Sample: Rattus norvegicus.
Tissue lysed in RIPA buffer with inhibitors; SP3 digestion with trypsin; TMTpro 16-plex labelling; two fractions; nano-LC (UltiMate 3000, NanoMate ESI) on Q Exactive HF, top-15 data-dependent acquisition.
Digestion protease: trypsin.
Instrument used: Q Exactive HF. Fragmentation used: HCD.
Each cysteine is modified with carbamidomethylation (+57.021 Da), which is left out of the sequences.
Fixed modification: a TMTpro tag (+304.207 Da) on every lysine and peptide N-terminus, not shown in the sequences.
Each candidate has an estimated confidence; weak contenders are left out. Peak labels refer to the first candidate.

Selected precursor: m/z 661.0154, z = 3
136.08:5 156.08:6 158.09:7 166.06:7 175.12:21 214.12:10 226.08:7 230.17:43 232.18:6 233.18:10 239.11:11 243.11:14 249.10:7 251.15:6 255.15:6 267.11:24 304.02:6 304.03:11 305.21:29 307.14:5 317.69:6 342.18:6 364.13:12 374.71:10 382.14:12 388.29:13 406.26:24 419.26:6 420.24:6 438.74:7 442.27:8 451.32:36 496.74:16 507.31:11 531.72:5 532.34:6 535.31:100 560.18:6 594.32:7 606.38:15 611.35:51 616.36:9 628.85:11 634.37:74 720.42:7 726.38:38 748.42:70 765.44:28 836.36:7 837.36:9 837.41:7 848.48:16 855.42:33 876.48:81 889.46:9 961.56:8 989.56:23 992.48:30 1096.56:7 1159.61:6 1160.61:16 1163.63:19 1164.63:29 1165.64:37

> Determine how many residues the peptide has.
Its length is 11 residues.

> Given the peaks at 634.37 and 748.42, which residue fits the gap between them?
Observed 114.05, residue mass 114.04, matched to asparagine (N).

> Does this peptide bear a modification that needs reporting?
None to report.

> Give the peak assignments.
y1 451.32 | y2 611.35 | y3 726.38 | y4 855.42 | y5 992.48 | y5²⁺ 496.74 | b1 406.26 | b2 535.31 | b3 634.37 | b4 748.42 | b5 876.48 | b6 989.56 | y2-NH3 594.32 | y4-H2O 837.41 | b3-H2O 616.36 | a2 507.31 | a3 606.38 | a4 720.42 | a5 848.48 | a6 961.56 | int VN 214.12 | int HE-CO 239.11 | int NQ 243.11 | int HE-H2O 249.10 | int IH 251.15 | int HE 267.11 | int VNQ 342.18 | int HED-H2O 364.13 | int HED 382.14 | intact tag 305.21

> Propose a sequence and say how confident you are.
* TEVNQIHEDCK: 99%